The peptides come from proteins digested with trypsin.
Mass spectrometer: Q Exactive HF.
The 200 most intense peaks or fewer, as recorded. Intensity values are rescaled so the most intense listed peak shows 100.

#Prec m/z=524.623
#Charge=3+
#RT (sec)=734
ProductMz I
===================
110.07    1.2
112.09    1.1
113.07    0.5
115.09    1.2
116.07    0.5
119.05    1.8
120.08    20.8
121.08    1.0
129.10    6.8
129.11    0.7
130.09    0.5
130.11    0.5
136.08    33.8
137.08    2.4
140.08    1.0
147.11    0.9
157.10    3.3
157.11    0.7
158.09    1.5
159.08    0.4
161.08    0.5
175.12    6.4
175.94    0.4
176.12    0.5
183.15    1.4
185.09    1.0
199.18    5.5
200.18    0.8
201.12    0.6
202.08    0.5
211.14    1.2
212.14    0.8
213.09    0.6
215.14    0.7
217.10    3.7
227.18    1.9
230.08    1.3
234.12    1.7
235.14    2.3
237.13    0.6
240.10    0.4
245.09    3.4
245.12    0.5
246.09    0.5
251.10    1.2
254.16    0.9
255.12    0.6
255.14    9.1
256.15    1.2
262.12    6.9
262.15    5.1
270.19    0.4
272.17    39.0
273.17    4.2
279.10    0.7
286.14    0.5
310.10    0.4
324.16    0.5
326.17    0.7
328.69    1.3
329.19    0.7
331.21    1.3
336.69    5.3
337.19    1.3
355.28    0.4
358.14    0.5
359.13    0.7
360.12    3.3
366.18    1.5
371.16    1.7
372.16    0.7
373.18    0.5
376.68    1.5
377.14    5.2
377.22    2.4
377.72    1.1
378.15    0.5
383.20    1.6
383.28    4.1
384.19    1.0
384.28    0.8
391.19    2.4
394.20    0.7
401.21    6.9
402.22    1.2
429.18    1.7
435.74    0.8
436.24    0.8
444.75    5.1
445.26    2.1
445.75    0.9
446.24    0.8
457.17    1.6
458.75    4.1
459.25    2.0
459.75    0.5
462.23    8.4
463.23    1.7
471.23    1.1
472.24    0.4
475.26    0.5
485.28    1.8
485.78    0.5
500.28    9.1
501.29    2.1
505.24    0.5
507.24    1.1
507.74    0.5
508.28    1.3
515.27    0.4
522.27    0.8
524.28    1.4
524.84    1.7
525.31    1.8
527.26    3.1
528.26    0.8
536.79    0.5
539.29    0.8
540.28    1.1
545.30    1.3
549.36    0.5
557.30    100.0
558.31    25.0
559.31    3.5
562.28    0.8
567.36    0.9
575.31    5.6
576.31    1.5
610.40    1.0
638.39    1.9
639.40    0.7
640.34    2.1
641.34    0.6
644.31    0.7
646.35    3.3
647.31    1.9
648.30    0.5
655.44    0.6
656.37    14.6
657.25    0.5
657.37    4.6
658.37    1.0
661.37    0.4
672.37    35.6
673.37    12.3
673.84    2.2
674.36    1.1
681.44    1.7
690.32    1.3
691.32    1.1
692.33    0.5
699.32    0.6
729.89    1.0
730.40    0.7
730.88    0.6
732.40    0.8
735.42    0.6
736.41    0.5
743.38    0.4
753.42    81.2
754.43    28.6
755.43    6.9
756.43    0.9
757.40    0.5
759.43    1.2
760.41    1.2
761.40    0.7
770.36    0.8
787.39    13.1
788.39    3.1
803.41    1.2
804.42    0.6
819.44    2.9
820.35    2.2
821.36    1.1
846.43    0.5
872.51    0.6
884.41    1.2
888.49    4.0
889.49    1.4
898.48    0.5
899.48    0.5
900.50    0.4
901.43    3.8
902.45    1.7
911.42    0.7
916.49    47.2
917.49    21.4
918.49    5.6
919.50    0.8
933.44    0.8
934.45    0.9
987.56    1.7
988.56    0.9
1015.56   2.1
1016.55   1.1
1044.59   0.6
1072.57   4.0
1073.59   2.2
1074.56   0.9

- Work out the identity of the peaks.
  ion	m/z
imm(R-NH3)	112.09
VG-CO internal	129.10
imm(R)	129.11
VG-CO internal M+1	130.11
imm(Y)	136.08
imm(Y) M+1	137.08
VG internal	157.10
y1-H2O	157.11
y1-NH3	158.09
SA internal	159.08
y1	175.12
y1 M+1	176.12
PS internal	185.09
a2	199.18
a2 M+1	200.18
b2	227.18
DY-CO internal	251.10
y2-H2O	254.16
y2-NH3	255.14
y2-NH3 M+1	256.15
IR internal	270.19
y2	272.17
y2 M+1	273.17
DY internal	279.10
GVE internal	286.14
VEP internal	326.17
y6++	328.69
y6++ M+1	329.19
a3	355.28
PSAD internal	371.16
b7++	377.22
b7++ M+1	377.72
y3-H2O	383.20
b3	383.28
y3-NH3	384.19
b3 M+1	384.28
y3	401.21
y3 M+1	402.22
b8++	458.75
b8++ M+1	459.25
b8++ M+2	459.75
y4	500.28
y4 M+1	501.29
b9++	508.28
b10++	536.79
y5-H2O	539.29
y5-NH3	540.28
b5-H2O	549.36
y5	557.30
y5 M+1	558.31
y5 M+2	559.31
b5	567.36
a6	610.40
b6	638.39
b6 M+1	639.40
y6	656.37
y6 M+1	657.37
y6 M+2	658.37
y13++	729.89
b7-H2O	735.42
b7	753.42
b7 M+1	754.43
b7 M+2	755.43
b7 M+3	756.43
y7	819.44
a8	888.49
a8 M+1	889.49
b8-H2O	898.48
b8	916.49
b8 M+1	917.49
b8 M+2	918.49
b8 M+3	919.50
y8	934.45
a9	987.56
a9 M+1	988.56
b9	1015.56
b9 M+1	1016.55
a10	1044.59
b10	1072.57

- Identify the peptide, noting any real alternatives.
  IIRPSADYVGVEPR
Confidence: 99%

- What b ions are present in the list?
  b2, b3, b5, b6, b7, b8, b9 and b10.

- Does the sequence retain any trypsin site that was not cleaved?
  The peptide contains none.